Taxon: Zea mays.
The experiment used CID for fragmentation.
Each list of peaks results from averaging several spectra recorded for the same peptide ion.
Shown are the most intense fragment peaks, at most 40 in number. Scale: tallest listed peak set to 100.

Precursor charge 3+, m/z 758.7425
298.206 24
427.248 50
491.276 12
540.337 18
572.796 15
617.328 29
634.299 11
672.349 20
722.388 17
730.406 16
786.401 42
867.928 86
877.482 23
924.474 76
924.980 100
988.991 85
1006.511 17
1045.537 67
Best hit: ALLELYEVVTHEFLSQNLR
Estimated confidence: secure, 99%
Modifications: none; Formula: C104H164N26O31; Share of listed intensity explained: 92%; Order taken from the database: A1-L2, E7-V8, V9-H11, S15-R19
Ion assignments: 298.206 = b3; 427.248 = b4; 540.337 = b5; 617.328 = y5; 672.349 = y11++; 730.406 = y6; 786.401 = y13++; 867.928 = y14++; 877.482 = y7; 924.474 = y15++; 924.980 = y15++ 13C; 988.991 = y16++; 1006.511 = y8; 1045.537 = y17++